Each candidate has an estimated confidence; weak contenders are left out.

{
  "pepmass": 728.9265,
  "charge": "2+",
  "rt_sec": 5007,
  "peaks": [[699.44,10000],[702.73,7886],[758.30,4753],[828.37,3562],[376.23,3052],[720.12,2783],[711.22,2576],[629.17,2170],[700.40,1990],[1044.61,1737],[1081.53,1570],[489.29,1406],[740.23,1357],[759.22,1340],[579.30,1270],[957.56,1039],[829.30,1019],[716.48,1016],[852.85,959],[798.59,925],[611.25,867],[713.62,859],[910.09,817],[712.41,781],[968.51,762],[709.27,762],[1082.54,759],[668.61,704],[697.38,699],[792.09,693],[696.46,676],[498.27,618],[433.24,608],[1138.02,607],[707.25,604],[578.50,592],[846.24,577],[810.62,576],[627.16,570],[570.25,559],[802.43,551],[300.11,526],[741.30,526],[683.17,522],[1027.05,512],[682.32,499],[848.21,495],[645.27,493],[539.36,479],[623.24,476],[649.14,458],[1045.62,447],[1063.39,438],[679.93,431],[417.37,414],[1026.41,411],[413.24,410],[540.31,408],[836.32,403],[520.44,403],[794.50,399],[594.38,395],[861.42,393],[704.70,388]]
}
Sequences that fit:
* AEVLSEEPILK(tmt): 99%
Calculated mass: 1455.8388 Da
Precursor mass error: -0.2 ppm
Intensity explained: 56%
Backbone bonds with an ion: 7 of 10
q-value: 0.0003
From protein: eIF5-mimic protein 2 (BZW1, Q7L1Q6)
Protein positions: 369-379
Neutral mass: 1455.838 Da
Peak assignments:
300.11,b3
376.23,y1
413.24,b4
489.29,y2
579.30,y8^2+
611.25,b6-18
629.17,b6 or y9^2+
699.44,y4
700.40,y4 iso1
720.12,prec-18^2+
740.23,b7-18
741.30,b7-18 iso1
758.30,b7
759.22,b7 iso1
828.37,y5
829.30,y5 iso1
957.56,y6
968.51,b9
1044.61,y7
1045.62,y7 iso1
1081.53,b10
1082.54,b10 iso1

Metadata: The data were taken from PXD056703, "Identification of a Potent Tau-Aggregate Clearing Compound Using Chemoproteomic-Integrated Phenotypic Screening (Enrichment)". The origin of the sample is Homo sapiens. Cleavage enzyme: trypsin. These are CID spectra acquired on Orbitrap Fusion Lumos. Fragment masses are of low resolution, good to about 0.5 m/z.